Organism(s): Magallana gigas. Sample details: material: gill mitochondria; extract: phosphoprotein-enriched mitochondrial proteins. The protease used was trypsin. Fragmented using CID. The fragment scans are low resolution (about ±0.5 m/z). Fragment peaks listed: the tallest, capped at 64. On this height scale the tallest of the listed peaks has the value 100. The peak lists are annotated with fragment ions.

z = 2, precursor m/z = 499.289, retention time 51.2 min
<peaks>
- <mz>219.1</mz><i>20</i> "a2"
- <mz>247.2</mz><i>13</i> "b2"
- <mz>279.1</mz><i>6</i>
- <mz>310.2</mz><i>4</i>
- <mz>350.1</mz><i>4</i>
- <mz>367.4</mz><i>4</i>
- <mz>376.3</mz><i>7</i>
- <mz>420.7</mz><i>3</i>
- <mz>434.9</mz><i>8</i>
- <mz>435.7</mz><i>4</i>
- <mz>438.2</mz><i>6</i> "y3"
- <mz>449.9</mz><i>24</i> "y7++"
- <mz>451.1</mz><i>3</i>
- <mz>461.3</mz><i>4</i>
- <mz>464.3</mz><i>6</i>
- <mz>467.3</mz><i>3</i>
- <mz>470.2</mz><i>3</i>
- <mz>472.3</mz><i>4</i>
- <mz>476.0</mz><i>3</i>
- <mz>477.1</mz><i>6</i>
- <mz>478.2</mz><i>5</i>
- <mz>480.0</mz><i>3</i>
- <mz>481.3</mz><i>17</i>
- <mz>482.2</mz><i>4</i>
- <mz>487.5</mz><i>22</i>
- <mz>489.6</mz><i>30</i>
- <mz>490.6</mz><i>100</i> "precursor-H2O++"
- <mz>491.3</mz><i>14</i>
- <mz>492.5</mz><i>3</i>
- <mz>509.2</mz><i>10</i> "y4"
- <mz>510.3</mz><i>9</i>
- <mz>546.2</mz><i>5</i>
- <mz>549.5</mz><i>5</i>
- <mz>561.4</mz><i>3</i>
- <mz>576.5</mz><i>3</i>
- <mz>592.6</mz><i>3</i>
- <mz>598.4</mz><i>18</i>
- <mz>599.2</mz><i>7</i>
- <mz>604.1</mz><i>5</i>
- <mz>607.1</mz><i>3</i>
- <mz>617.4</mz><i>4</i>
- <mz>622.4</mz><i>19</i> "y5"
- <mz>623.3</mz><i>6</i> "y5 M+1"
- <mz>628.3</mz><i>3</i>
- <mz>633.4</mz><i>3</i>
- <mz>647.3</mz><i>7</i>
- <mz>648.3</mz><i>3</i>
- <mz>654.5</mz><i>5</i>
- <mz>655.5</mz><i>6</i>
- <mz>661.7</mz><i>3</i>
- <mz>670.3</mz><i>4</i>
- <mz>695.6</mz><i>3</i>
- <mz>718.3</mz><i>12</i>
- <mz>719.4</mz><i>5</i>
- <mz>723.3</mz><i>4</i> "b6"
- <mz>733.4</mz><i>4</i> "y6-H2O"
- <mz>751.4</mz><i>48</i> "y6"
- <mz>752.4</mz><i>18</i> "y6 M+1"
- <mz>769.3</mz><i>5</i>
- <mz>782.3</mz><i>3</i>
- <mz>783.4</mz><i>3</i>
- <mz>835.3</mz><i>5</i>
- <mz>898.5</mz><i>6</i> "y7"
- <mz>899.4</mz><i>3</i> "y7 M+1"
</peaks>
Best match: VFELAYKK [99%]
Theoretical neutral mass: 996.5644 Da; Bonds covered: 6 of 7; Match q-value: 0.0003; Observed mass: 996.563 Da; Residues whose order the peaks leave open: none